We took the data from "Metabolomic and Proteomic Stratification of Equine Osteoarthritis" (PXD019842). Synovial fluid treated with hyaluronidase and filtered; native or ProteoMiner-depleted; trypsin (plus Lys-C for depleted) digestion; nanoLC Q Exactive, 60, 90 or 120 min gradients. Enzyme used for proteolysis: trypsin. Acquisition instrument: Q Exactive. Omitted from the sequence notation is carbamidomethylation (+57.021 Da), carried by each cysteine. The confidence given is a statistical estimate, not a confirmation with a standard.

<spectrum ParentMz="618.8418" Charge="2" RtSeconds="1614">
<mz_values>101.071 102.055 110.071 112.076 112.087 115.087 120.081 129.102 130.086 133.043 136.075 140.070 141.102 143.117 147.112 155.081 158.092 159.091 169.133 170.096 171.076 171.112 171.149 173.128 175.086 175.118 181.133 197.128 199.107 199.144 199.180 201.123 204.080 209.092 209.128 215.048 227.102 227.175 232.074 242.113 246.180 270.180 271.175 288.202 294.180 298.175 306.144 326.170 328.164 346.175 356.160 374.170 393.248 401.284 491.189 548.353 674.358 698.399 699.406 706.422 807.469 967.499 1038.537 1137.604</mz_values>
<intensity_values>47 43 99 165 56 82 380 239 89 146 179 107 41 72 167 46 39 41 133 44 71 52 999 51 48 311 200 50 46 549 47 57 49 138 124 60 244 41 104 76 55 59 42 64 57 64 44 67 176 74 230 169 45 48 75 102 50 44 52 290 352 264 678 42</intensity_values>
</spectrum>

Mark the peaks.
175.118,y1
288.202,y2
401.284,y3
548.353,y4
706.422,y6
807.469,y7
967.499,y8
1038.537,y9
1137.604,y10
199.144,b2
270.180,b3
158.092,y1-NH3
271.175,y2-NH3
181.133,b2-H2O
171.149,a2
143.117,int. VA-CO
171.112,int. VA
199.180,int. LL-CO
204.080,int. AC-CO
227.175,int. LL
232.074,int. AC
306.144,int. SAF
112.087,R-NH3 immonium
120.081,F immonium
133.043,C(cam) immonium

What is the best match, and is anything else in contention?
VVACTSAFLLR
Confidence: 99%

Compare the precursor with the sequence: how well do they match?
The computed m/z is 618.8421; the error is therefore -0.5 ppm.